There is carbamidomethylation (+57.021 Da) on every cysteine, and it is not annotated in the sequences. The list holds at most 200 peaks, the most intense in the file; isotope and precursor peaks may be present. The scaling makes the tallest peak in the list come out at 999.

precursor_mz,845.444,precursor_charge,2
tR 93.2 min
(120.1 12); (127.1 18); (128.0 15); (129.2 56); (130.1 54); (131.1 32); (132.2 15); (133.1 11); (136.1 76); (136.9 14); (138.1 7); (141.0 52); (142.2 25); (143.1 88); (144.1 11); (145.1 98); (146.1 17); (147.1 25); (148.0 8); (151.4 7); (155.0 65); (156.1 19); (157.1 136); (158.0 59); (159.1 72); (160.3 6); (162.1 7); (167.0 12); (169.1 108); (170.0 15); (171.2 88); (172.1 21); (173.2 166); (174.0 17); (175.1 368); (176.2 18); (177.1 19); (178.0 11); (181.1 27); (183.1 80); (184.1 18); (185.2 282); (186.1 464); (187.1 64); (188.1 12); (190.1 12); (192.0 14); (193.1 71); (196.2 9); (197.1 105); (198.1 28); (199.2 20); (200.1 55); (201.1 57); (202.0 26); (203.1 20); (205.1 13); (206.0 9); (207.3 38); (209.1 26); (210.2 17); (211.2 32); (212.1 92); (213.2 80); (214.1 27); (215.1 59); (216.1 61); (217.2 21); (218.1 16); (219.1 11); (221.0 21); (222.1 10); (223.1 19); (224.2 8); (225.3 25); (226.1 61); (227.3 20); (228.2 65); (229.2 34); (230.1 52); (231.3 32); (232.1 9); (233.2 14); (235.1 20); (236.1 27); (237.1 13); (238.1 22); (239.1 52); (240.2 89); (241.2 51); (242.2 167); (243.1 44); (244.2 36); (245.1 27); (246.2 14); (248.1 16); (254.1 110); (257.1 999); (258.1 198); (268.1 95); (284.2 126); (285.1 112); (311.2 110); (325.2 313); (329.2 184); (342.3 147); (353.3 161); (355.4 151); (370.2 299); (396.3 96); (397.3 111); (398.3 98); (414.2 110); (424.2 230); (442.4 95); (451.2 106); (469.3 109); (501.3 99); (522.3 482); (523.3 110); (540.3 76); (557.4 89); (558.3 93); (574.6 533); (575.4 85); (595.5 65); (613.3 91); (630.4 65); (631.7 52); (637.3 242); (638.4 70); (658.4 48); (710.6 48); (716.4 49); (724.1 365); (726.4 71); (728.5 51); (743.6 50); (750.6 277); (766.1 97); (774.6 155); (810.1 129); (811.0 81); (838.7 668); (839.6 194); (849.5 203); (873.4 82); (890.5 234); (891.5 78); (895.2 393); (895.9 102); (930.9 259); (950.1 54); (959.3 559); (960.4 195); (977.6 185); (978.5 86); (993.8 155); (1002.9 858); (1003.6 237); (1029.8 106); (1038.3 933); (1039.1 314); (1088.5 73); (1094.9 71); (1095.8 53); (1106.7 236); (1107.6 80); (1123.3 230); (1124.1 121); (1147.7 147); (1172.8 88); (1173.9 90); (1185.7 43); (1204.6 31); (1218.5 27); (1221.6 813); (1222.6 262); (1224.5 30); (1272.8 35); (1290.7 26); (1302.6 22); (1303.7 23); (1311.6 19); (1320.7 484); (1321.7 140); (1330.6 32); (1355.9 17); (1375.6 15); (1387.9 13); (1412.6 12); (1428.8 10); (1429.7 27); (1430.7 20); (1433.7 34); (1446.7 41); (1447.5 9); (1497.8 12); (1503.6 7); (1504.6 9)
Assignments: 175.1 y1 +R, 522.3 y4 +ALY, 637.3 y5 +D, 750.6 y6 +I, 849.5 y7 +V, 977.6 y8 +Q, 1106.7 y9 +E, 1221.6 y10 +D, 1320.7 y11 +V, 1433.7 y12 +L, 810.1 y14²⁺ +NA, 186.1 b2 +AN, 257.1 b3 +A, 370.2 b4 +L, 469.3 b5 +V, 157.1 y1-H2O, 1088.5 y9-H2O, 1204.6 y10-NH3, 1302.6 y11-H2O, 1303.7 y11-NH3, 169.1 b2-NH3, 239.1 b3-H2O, 342.3 a4, 451.2 y3 or b5-H2O, 136.1 imm Y, 523.3 y4 iso1, 638.4 y5 iso1, 978.5 y8 iso1, 1107.6 y9 iso1, 1321.7 y11 iso1
Match: ANALVDEQVIDALYR
Confidence in the match: high, 99%
Molecular formula: C74H120N20O25; Share of listed intensity explained: 31%; Backbone bonds with an ion: 12 of 14; From protein: Polyphosphate kinase (ppk, A0QUZ3); Location: 591-605; Organism: Mycolicibacterium smegmatis; Observed mass: 1688.873 Da

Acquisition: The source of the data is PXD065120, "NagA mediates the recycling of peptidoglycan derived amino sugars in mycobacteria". Taxonomy: Mycolicibacterium smegmatis. Recorded for this sample: material: whole cells; medium: Middlebrook 7H9; time: mid-exponential phase (OD600 0.8); genotype: nagA deletion mutant. Cleaved with trypsin. Which instrument? Orbitrap Fusion. The fragment scans are low resolution (about ±0.5 m/z).